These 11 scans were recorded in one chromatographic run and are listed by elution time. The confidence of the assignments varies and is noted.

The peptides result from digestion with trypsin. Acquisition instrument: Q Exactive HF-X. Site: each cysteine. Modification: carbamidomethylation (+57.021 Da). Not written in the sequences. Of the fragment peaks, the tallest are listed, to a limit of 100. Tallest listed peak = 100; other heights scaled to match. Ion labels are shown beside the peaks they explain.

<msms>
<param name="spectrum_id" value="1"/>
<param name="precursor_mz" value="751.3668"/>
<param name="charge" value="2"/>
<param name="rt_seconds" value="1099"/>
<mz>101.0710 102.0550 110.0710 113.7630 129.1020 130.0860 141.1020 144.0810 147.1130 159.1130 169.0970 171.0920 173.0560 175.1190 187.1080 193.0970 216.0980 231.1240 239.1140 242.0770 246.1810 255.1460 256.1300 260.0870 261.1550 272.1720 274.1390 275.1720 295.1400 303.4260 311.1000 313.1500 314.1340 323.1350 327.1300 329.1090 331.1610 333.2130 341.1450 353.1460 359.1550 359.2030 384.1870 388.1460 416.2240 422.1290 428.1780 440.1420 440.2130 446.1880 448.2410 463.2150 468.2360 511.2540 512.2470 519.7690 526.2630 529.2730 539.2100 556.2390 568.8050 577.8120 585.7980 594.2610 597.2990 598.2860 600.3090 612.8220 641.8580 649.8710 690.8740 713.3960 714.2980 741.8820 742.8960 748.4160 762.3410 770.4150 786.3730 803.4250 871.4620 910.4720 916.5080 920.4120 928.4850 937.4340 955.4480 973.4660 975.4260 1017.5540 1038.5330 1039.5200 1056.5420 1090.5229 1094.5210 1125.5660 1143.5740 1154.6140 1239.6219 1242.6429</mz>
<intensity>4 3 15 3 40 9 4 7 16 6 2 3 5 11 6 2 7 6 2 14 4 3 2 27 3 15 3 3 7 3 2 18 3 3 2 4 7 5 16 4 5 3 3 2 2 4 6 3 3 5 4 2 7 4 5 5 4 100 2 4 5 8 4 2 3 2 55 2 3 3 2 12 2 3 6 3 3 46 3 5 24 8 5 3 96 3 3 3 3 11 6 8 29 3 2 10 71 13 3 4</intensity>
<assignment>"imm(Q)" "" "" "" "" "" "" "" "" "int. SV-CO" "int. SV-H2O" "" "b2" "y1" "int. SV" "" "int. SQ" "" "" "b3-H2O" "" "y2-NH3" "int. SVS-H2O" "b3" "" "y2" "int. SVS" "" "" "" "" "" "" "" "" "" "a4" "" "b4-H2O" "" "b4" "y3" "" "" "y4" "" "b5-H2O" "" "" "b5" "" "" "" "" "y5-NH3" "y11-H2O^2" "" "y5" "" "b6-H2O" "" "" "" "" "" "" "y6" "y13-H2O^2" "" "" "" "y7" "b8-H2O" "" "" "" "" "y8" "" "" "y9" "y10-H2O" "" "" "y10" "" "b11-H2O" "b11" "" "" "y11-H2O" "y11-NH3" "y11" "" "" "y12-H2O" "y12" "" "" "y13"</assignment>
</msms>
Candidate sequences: {"GDSVSQGTGLAP(ox)GSPR": "90%"}
Mods: oxidation on P12
Elemental formula: C60H100N20O25
Monoisotopic mass: 1500.7168 Da
Mass error: +1.5 ppm
Intensity explained: 68%
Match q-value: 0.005
Measured neutral mass: 1500.719 Da
Stretches of unproven order: G1-D2

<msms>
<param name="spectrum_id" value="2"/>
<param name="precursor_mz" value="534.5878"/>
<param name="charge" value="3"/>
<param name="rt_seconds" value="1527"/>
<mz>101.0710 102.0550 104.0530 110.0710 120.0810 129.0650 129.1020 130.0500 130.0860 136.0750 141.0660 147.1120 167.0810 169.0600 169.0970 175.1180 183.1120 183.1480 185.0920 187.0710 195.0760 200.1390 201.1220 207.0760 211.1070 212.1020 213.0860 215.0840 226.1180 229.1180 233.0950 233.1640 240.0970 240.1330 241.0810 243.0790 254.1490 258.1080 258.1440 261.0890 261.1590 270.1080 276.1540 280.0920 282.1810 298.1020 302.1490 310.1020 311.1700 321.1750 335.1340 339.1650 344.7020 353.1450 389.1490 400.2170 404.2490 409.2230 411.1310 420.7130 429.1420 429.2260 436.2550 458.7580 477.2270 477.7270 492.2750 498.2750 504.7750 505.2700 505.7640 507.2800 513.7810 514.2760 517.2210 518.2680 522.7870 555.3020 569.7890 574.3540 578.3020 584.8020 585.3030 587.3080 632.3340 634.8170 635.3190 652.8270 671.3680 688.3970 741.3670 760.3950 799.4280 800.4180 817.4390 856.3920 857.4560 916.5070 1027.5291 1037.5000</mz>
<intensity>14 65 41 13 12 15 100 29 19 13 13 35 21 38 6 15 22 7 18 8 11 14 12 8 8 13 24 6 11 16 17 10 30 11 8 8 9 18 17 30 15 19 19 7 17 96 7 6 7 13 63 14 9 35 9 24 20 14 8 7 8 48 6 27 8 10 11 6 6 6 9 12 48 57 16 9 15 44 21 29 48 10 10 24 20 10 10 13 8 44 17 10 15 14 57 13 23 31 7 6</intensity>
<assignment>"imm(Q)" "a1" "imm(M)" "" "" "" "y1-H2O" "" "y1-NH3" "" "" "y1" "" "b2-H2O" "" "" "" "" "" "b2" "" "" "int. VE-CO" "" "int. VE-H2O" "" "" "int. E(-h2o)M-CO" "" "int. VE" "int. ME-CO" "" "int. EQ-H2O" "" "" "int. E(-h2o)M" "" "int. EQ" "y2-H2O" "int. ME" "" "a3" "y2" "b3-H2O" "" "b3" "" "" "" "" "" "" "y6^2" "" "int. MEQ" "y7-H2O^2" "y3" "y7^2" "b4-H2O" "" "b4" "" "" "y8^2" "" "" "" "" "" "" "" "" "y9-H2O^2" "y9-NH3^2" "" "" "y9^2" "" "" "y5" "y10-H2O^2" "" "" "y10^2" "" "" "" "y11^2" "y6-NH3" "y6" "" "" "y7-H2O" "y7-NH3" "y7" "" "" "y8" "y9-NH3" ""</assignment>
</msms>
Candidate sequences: {"EGE(-h2o)MEQVENGLKEK": "80%", "E(-h2o)GEMEQVENGLKEK": "5%"}
Measured neutral mass: 1600.742 Da

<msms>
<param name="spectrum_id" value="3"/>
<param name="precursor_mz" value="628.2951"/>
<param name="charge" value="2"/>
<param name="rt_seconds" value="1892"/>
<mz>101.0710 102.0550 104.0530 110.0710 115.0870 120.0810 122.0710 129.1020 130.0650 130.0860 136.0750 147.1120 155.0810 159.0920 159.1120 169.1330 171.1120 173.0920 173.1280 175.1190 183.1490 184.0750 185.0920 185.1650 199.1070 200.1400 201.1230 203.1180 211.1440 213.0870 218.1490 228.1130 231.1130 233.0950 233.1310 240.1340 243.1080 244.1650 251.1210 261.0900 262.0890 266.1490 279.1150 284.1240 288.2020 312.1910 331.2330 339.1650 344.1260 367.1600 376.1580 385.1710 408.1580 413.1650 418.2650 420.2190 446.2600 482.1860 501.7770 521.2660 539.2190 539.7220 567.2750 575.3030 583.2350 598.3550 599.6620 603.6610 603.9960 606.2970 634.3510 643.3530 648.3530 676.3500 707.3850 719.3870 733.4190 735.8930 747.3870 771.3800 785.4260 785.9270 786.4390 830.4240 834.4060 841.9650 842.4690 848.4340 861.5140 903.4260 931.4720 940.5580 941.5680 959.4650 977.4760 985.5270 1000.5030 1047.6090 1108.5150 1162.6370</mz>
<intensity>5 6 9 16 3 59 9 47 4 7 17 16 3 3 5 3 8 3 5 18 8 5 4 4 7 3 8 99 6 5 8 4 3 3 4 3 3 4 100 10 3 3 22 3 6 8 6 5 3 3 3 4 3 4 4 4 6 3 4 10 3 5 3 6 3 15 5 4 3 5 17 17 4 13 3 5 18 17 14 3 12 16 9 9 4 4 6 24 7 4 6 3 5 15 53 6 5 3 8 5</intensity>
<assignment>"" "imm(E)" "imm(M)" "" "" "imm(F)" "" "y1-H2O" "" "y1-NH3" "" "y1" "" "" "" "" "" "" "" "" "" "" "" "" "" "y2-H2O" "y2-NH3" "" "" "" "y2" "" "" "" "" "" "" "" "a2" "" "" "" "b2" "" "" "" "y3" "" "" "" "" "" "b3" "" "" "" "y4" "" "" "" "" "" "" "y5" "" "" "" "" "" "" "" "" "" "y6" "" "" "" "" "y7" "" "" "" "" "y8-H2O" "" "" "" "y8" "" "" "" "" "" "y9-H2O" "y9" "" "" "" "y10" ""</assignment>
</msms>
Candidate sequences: {"FMETATES(fo)LAK": "85%"}
Mods: formylation on S8
Elemental formula: C54H86N12O20S
Monoisotopic mass: 1254.5802 Da
Mass error: -3.6 ppm
Intensity explained: 44%
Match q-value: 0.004
Measured neutral mass: 1254.576 Da
Stretches of unproven order: none

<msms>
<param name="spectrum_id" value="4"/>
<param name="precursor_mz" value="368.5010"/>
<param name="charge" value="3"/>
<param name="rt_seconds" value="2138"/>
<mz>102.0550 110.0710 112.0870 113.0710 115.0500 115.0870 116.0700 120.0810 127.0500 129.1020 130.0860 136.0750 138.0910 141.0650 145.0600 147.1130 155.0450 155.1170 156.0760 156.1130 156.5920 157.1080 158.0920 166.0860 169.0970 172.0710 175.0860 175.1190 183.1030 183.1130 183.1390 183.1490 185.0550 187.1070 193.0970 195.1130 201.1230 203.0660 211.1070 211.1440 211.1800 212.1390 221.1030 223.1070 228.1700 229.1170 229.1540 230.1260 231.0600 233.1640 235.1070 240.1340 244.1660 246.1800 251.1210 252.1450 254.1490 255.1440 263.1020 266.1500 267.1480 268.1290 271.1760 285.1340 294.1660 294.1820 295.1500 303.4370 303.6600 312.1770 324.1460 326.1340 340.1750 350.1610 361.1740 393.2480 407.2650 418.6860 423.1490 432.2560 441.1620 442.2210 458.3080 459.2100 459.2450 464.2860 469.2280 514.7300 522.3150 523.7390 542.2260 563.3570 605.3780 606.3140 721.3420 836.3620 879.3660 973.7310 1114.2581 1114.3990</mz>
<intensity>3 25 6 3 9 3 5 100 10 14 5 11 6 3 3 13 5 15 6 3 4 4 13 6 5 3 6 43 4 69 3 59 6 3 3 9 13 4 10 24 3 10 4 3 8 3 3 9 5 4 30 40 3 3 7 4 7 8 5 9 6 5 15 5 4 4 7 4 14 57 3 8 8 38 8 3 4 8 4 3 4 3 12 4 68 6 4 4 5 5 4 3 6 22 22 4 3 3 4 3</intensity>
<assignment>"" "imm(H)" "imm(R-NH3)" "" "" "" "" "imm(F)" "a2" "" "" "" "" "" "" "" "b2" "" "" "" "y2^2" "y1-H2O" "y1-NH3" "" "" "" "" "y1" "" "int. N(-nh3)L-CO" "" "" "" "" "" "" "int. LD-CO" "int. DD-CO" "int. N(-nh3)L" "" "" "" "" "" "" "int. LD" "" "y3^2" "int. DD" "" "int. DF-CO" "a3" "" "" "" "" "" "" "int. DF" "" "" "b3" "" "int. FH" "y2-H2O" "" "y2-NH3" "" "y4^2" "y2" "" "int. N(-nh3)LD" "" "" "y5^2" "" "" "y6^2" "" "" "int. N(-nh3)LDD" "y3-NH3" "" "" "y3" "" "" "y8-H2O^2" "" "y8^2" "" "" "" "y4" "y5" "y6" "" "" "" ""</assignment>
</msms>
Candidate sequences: {"GN(-nh3)LDDFFHR": "70%"}
Measured neutral mass: 1102.481 Da

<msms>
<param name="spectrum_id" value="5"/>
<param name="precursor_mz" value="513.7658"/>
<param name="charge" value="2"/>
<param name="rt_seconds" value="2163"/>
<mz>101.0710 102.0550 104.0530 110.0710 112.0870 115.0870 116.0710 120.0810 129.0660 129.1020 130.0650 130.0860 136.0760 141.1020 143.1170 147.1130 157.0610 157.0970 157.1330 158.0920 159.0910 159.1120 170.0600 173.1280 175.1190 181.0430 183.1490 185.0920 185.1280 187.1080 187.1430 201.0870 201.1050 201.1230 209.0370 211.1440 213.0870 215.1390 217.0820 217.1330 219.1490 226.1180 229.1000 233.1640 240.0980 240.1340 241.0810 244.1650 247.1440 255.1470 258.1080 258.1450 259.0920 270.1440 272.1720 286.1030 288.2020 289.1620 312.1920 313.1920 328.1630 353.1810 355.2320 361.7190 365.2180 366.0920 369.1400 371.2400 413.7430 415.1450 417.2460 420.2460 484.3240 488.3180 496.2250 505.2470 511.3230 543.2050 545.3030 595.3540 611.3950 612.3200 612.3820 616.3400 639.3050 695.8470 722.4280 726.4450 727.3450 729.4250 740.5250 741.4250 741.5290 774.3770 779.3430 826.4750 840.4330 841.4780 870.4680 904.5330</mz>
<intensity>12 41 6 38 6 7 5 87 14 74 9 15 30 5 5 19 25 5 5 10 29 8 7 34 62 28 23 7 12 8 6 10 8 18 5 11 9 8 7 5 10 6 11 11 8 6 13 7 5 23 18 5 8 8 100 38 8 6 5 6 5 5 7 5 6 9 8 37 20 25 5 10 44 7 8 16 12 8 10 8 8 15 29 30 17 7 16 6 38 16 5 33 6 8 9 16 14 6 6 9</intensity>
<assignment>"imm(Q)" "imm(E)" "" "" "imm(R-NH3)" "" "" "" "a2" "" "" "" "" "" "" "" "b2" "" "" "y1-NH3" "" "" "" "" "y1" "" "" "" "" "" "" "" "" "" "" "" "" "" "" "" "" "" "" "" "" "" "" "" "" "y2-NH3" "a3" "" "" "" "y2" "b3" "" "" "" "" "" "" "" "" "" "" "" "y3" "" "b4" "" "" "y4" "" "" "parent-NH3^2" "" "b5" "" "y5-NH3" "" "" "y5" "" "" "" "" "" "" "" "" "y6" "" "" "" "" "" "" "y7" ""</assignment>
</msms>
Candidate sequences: {"(fo)-GAEEQLVPR": "90%"}
Mods: formylation on the N-terminus
Elemental formula: C43H71N13O16
Monoisotopic mass: 1025.5142 Da
Mass error: +2.8 ppm
Intensity explained: 35%
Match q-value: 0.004
Measured neutral mass: 1025.517 Da
Stretches of unproven order: G1-A2

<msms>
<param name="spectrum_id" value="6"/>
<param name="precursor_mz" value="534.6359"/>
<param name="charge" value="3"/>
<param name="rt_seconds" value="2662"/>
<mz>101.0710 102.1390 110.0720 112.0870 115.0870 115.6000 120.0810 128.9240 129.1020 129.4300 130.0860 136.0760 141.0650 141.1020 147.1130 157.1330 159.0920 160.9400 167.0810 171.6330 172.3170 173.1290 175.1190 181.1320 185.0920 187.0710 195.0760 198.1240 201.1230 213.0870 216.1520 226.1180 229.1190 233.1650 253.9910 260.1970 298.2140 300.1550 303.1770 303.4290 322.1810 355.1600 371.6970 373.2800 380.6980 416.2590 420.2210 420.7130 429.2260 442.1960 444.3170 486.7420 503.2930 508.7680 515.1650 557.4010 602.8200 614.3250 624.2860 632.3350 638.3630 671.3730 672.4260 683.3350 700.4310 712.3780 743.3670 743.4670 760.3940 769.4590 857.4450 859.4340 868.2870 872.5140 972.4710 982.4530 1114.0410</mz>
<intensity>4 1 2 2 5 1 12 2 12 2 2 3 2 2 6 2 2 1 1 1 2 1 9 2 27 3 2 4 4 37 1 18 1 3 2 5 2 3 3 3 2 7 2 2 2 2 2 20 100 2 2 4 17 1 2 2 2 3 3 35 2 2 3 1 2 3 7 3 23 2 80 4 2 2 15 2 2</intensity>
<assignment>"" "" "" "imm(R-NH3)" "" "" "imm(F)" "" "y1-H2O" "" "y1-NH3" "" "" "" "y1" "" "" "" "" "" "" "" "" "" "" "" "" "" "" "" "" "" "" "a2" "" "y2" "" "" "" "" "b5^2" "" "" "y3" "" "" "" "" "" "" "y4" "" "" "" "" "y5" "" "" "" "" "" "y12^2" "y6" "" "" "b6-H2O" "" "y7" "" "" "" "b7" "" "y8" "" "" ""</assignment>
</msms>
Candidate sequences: {"LFREPSQ(deam)ADIALLK": "90%"}
Mods: deamidation on Q7
Elemental formula: C73H120N18O22
Monoisotopic mass: 1600.8825 Da
Mass error: +2.1 ppm
Intensity explained: 12%
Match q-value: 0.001
Measured neutral mass: 1600.886 Da
Stretches of unproven order: L1-F2, R3-P5

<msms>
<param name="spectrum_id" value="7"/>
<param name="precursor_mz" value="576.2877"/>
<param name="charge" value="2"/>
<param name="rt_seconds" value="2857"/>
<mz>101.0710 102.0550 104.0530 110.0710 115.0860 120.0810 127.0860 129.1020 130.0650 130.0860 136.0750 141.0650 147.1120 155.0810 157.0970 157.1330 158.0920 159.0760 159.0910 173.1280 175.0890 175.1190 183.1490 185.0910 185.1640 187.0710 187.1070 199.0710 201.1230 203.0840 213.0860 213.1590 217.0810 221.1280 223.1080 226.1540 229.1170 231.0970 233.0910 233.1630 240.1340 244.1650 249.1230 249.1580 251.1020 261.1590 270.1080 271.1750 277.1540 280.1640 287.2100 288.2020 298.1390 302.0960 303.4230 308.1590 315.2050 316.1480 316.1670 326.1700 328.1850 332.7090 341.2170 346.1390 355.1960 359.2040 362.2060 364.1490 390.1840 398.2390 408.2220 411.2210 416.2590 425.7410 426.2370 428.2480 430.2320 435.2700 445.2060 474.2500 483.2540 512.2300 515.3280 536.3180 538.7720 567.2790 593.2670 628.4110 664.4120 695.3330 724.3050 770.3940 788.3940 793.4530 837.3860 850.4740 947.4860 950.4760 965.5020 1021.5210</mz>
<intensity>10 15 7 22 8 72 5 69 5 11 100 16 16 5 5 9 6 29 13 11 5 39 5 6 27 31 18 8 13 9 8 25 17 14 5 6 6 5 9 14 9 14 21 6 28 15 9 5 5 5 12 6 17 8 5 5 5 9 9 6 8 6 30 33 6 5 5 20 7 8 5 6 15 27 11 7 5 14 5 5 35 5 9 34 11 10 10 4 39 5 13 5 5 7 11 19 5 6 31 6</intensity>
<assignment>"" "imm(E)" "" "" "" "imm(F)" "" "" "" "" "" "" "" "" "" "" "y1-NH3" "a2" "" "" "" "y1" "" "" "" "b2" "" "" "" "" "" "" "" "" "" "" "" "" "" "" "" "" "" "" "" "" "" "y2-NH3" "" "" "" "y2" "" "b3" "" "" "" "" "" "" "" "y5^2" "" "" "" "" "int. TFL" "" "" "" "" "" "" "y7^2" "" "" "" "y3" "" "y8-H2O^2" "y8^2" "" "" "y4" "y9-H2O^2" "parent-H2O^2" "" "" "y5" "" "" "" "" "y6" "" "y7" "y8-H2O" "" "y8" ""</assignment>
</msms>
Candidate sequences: {"GEDGEKTFLR": "99%"}
Mods: none
Elemental formula: C49H78N14O18
Monoisotopic mass: 1150.5619 Da
Mass error: -0.9 ppm
Intensity explained: 33%
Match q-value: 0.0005
Measured neutral mass: 1150.561 Da
Cleavage: one end was not made by the enzyme
Stretches of unproven order: G1-E2

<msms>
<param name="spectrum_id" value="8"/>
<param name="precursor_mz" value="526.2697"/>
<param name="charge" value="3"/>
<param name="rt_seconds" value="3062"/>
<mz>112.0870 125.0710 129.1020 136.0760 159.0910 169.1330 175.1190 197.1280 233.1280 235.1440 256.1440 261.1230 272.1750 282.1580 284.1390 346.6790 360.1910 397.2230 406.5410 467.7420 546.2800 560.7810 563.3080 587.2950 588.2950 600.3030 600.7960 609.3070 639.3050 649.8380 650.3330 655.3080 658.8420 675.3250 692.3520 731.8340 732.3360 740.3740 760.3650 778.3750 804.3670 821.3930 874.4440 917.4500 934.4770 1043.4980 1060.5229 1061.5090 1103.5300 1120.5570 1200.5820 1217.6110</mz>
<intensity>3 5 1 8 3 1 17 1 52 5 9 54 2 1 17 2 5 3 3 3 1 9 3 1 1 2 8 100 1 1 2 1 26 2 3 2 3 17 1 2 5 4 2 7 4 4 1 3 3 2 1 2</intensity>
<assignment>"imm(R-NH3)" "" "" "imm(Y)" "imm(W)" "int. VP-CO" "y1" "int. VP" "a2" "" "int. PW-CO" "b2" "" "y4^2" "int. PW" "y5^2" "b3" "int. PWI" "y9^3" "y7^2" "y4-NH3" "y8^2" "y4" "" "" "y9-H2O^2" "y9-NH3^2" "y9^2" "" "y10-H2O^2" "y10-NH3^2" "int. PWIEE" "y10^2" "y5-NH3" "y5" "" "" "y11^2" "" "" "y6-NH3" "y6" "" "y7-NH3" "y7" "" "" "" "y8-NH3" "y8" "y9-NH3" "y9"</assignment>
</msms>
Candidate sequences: {"PYVPWIEETMRR": "99%"}
Mods: none
Elemental formula: C72H109N19O19S
Monoisotopic mass: 1575.7868 Da
Mass error: +0.3 ppm
Intensity explained: 92%
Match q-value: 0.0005
Measured neutral mass: 1575.787 Da
Cleavage: one end was not made by the enzyme
Stretches of unproven order: T9-R11

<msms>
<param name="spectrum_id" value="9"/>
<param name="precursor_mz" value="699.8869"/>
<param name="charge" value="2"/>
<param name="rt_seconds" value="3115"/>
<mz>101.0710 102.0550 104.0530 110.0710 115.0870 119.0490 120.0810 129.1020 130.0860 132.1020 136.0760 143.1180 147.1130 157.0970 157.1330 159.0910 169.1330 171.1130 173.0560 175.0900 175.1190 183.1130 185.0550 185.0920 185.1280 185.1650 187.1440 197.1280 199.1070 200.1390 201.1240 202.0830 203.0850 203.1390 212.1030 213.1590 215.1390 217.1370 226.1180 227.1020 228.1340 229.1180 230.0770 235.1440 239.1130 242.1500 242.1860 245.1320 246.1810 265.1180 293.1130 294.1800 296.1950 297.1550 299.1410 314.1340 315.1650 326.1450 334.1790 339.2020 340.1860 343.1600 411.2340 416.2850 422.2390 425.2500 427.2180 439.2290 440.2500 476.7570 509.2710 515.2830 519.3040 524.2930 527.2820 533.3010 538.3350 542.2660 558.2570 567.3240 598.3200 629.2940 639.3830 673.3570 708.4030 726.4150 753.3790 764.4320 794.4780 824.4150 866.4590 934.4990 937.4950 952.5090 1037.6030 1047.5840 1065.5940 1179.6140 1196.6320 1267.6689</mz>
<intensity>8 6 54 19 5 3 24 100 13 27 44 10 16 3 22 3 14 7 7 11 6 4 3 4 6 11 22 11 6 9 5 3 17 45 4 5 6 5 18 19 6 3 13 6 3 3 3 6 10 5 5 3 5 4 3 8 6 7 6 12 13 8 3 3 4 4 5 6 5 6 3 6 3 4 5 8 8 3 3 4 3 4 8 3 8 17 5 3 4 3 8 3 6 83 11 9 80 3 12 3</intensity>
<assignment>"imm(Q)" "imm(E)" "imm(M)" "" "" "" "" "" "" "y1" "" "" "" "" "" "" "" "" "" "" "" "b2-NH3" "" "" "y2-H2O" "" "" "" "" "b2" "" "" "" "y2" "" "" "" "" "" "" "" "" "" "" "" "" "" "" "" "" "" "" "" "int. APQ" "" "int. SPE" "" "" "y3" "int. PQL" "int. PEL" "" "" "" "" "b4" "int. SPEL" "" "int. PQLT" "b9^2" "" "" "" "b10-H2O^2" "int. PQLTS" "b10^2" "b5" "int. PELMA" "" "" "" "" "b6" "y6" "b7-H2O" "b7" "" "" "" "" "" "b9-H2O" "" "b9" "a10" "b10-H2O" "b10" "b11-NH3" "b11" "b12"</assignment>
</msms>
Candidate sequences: {"KAPQLTSPELMAL": "99%"}
Mods: none
Elemental formula: C62H107N15O19S
Monoisotopic mass: 1397.7588 Da
Mass error: +0.3 ppm
Intensity explained: 44%
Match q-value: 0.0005
Measured neutral mass: 1397.759 Da
Cleavage: one end was not made by the enzyme
Stretches of unproven order: K1-A2, P3-Q4, P8-E9

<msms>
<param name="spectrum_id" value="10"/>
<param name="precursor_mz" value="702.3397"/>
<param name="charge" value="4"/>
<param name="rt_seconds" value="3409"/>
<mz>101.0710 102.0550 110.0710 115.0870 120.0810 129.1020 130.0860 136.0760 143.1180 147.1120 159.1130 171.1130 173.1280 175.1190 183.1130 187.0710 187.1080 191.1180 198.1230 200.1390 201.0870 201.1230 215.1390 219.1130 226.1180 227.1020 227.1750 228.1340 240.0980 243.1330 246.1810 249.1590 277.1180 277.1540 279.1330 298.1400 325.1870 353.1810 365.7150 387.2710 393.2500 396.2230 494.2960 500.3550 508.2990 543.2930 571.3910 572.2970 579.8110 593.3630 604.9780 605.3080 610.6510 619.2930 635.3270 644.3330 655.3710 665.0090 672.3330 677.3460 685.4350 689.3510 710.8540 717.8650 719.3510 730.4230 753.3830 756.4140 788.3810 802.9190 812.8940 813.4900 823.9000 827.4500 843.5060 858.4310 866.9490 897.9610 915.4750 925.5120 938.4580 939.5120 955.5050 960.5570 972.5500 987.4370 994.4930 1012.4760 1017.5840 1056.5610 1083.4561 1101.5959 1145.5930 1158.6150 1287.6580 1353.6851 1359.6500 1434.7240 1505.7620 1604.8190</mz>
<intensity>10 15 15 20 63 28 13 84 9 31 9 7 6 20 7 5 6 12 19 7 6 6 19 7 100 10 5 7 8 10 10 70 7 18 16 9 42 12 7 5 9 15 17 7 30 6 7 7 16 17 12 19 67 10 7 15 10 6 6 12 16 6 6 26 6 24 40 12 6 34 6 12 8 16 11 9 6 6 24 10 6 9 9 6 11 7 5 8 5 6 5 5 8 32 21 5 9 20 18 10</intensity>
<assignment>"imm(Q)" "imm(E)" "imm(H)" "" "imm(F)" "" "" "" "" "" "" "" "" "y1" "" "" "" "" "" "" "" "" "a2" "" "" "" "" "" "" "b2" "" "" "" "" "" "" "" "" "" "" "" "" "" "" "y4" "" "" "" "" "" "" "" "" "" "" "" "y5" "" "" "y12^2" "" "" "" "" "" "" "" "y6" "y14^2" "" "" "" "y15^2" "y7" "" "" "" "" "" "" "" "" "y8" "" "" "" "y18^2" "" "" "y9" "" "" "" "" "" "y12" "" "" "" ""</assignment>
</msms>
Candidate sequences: {"LEGEDQFLEVAEAPEATQATFPVHR with a sodium ion in place of a proton (+21.982 Da); the site is not settled": "75%"}
Measured neutral mass: 2805.330 Da

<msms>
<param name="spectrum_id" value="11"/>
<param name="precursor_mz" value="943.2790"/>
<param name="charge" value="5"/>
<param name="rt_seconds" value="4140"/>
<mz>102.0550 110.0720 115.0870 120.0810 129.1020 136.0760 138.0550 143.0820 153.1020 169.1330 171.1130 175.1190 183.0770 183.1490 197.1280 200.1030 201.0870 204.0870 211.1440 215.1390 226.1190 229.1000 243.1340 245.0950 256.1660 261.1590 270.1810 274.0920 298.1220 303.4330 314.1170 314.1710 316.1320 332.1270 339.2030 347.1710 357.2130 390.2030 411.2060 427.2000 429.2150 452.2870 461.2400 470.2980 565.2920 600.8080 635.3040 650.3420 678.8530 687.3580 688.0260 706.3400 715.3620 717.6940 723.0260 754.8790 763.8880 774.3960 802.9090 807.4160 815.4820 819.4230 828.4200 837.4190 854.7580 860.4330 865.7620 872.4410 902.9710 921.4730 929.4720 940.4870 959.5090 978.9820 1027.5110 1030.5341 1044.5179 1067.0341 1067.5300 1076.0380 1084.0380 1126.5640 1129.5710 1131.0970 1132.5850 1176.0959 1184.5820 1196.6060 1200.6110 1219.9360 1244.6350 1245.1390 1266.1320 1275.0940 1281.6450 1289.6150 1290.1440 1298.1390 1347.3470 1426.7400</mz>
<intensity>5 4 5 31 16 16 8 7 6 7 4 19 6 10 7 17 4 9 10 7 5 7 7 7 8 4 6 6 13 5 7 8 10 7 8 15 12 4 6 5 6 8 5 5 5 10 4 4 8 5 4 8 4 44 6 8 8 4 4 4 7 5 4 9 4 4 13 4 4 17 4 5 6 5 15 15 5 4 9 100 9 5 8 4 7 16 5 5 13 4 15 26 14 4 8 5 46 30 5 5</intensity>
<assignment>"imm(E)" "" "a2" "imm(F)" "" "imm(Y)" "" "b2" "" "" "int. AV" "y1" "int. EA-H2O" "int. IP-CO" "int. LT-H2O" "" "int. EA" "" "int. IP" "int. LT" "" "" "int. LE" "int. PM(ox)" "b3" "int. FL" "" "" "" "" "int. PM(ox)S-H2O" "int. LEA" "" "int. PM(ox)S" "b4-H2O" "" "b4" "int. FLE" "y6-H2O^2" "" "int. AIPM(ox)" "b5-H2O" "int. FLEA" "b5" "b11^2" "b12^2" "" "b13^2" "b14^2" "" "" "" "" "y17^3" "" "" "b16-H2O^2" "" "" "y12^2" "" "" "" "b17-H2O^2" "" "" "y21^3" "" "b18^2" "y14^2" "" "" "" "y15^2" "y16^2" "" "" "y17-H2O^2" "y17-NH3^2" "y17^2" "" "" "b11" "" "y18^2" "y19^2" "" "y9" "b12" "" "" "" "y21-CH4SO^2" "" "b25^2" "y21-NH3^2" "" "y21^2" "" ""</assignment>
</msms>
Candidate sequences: {"AALTIDEKGTEAVGSTFLEAIPM(ox)SLPPDVEFNRPFLCILYDR": "90%"}
Mods: oxidation on M23
Elemental formula: C212H331N51O66S2
Monoisotopic mass: 4711.3554 Da
Mass error: +0.7 ppm
Intensity explained: 61%
Measured neutral mass: 4711.359 Da
Stretches of unproven order: D6-E11, S15-L18, E19-I21, P22-M23, V29-E30, F31-R33, P34-D41